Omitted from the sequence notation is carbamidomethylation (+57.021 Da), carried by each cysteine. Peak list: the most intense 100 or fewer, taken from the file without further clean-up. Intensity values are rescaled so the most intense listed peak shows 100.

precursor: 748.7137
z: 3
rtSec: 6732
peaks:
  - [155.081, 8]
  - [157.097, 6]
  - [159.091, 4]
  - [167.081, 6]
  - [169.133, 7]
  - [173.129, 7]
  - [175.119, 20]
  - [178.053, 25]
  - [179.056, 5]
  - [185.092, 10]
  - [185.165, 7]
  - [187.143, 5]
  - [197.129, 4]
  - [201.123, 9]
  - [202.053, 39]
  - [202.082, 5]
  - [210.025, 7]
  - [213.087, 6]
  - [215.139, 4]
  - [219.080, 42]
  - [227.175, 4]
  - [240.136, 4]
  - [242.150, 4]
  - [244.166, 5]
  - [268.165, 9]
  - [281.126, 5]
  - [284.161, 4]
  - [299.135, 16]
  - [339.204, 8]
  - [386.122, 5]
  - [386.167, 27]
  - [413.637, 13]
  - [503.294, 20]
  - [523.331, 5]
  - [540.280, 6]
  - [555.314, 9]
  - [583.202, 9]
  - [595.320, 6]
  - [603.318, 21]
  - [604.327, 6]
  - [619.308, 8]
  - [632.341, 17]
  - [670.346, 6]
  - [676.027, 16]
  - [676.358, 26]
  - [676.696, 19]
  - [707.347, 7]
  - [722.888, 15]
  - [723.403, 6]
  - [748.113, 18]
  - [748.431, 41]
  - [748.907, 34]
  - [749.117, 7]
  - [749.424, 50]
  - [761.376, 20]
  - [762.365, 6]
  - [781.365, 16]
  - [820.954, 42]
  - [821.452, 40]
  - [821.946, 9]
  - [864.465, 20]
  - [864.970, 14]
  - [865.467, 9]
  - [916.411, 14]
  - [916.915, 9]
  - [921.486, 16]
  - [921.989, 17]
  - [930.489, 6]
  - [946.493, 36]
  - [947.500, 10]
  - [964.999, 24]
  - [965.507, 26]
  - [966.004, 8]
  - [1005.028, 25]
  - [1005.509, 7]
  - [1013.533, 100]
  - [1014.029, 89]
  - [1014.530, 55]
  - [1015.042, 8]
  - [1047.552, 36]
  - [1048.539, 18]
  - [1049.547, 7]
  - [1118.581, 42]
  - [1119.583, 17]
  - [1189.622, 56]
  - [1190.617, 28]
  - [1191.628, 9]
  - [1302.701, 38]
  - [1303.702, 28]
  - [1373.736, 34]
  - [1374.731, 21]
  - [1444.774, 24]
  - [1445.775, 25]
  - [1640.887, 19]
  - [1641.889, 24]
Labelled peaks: y1 +R at 175.119, y5 at 503.294, y6 +E at 632.341, y7 +E at 761.376, y9 +GK at 946.493, y10 +T at 1047.552, y11 +A at 1118.581, y12 +A at 1189.622, y12²⁺ at 595.320, y13 +L at 1302.701, y14 +A at 1373.736, y15 +A at 1444.774, y15²⁺ at 722.888, y17 +PV at 1640.887, y17²⁺ at 820.954, y18²⁺ +S at 864.465, y19²⁺ +N at 921.486, y20²⁺ +S at 964.999, y21²⁺ +P at 1013.533, y21³⁺ at 676.027, b2 +AM[+15.9949] at 219.080, y21-NH3²⁺ at 1005.028, b2-CH4SO at 155.081, internal PS-CO at 157.097, internal PS-H2O at 167.081, internal PV-CO at 169.133, internal LS-CO at 173.129, internal PS at 185.092, internal PV at 197.129, internal LS at 201.123, internal SN at 202.082, internal VAA at 242.150, internal PVA at 268.165, internal PSN-H2O at 281.126, internal SPV at 284.161, internal PSN at 299.135, internal PVAA at 339.204, internal PSNS at 386.167, y21³⁺ 13C at 676.358, y21³⁺ 13C2 at 676.696, y17²⁺ 13C at 821.452, y18²⁺ 13C at 864.970, y18²⁺ 13C2 at 865.467, y19²⁺ 13C at 921.989, y9 13C at 947.500, y20²⁺ 13C at 965.507, y20²⁺ 13C2 at 966.004, y21²⁺ 13C at 1014.029, y21²⁺ 13C2 at 1014.530, y11 13C at 1119.583, y12 13C at 1190.617, y12 13C2 at 1191.628, y13 13C at 1303.702, y14 13C at 1374.731, y15 13C at 1445.775, y17 13C at 1641.889
Best match: AM[+15.9949]PSNSPVAALAATGKEEGLSAR (0.99)
Modifications: oxidation on M2 | Formula: C93H158N28O34S | Theoretical neutral mass: 2243.1216 Da | Backbone bonds with an ion: 16 of 22 | Protein: Vesicle-associated membrane protein-associated protein B (Vapb, Q9QY76) | Position in protein: 201-223 | Taxon: Mus musculus | Neutral mass: 2243.119 Da

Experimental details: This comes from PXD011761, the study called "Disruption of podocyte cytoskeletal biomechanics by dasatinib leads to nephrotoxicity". Origin (species): Mus musculus. Lysates were immunoprecipitated with anti-phosphotyrosine beads, run on SDS-PAGE and digested in-gel with trypsin. Peptides were separated on a nanoLC C18 column (205 min gradient) and analysed on a Q Exactive in positive mode with data-dependent MS/MS. Conditions of this sample: strain: conditionally immortalized mouse podocyte line; material: differentiated podocytes (cultured cells); treatment: dasatinib; dose: 2 µM; time: 1 h treatment; extract: phosphotyrosine immunoprecipitation, in-gel trypsin digest. Cleavage enzyme: trypsin. Which instrument? Q Exactive.